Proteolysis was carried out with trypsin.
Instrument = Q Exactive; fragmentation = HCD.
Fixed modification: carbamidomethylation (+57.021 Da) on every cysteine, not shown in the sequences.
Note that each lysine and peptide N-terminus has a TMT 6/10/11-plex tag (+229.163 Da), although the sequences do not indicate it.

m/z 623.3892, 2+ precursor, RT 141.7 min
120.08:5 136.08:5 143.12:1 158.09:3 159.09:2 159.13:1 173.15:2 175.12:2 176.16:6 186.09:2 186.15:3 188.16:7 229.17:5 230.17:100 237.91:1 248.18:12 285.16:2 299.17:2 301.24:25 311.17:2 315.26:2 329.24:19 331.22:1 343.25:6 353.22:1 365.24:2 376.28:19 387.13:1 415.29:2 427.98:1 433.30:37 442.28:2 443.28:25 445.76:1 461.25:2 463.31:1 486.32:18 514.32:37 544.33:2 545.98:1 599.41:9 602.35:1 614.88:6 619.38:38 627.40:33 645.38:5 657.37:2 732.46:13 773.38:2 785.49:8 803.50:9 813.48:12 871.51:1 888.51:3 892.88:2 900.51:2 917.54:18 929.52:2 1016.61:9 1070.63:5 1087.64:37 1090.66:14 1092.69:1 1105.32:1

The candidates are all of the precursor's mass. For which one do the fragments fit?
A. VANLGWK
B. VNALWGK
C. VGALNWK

B. Matched b and y ions stand at 7 for A, 11 for B and 3 for C.

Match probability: 0.99
Ion assignments:
376.28 → y(1)
433.30 → y(2)
619.38 → y(3)
732.46 → y(4)
803.50 → y(5)
917.54 → y(6)
329.24 → b(1)
443.28 → b(2)
514.32 → b(3)
627.40 → b(4)
813.48 → b(5)
602.35 → y(3)-NH3
900.51 → y(6)-NH3
301.24 → a(1)
415.29 → a(2)
486.32 → a(3)
599.41 → a(4)
785.49 → a(5)
614.88 → prec-NH3++
158.09 → internal NA-CO
186.09 → internal NA
299.17 → internal NAL
159.09 → imm W
230.17 → intact tag